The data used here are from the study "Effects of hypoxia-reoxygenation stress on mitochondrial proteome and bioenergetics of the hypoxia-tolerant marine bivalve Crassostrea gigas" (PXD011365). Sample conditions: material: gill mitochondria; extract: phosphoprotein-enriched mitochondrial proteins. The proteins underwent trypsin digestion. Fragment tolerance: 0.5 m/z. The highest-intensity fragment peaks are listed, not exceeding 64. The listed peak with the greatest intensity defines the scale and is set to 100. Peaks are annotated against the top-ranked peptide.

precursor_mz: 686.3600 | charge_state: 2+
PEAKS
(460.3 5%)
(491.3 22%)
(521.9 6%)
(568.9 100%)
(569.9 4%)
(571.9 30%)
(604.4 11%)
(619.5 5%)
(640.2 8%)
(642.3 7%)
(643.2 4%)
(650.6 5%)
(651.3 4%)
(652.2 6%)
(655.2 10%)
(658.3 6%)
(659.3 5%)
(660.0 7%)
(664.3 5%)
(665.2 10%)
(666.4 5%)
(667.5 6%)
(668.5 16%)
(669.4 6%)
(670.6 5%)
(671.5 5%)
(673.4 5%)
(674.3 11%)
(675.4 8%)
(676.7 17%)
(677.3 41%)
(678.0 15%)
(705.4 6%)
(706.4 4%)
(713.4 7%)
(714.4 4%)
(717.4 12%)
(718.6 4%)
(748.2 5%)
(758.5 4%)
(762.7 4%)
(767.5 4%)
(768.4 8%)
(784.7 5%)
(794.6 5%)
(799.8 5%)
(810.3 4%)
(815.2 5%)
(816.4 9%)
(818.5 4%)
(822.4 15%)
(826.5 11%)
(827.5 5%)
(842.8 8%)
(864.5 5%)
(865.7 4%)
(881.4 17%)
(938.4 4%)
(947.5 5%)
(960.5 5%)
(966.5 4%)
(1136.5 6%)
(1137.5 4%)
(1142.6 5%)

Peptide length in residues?
The peptide is 13 residues long.

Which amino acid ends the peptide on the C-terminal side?
Residue: arginine (R).

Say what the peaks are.
491.3 y4, 604.4 y5 +L, 717.4 y6 +L, 816.4 y7 +V, 1142.6 y11, 571.9 y11^2, 655.2 b7, 768.4 b8 +L, 881.4 b9 +L, 938.4 b10 +G, 864.5 b9-NH3, 677.3 parent-H2O^2, 718.6 y6 13C

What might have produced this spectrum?
NDPASAVLLGMQR 90%